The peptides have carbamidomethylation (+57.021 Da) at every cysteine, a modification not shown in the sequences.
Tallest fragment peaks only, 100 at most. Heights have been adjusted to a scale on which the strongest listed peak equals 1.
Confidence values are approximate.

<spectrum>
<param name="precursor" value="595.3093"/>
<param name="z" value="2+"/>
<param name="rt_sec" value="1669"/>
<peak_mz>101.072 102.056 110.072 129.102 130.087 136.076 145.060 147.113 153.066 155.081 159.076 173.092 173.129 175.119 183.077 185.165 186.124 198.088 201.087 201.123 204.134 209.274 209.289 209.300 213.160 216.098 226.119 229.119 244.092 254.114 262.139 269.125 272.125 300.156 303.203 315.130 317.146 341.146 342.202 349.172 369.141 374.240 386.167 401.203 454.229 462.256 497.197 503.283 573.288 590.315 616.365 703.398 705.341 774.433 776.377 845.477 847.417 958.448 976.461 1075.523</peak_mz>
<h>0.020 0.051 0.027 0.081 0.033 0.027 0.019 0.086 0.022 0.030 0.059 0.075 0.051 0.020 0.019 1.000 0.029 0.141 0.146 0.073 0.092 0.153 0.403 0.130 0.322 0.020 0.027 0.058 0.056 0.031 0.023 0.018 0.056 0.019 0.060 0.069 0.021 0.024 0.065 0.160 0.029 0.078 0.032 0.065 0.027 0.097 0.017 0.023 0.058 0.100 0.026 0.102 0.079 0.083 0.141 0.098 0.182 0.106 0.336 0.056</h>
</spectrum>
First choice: GSAEAASIEAVGK, 0.99
Modified residues: none
Elemental formula: C49H84N14O20
Calculated mass: 1188.5986 Da
Mass error: +4.5 ppm
Bonds covered: 11 of 12
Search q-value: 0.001
Neutral mass: 1188.604 Da
Residues the ladder does not order: G1-S2
Peak assignments:
immonium E	102.056
y1-H2O	129.102
y1-NH3	130.087
b2	145.060
y1	147.113
y2-H2O	186.124
b3-H2O	198.088
y2	204.134
b3	216.098
y3	303.203
y4	374.240
y5	503.283
y6	616.365
y7	703.398
y8	774.433
y9	845.477
Probably mixed in: LVEAADQLSDK, 2+, precursor 594.81. Ions: b2 213.160, y2 262.139, b3 342.202, y3 349.172, y4 462.256, y5 590.315, y6 705.341, y7 776.377, y8 847.417, y9 976.461, y10 1075.523

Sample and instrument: The biological source of the sample is Macrostomum lignano. Sample details: strain: DV1; material: tail tissue; extract: deglycosylated. Peptides were produced with trypsin as the protease. Mass spectrometer Q Exactive, fragmentation HCD.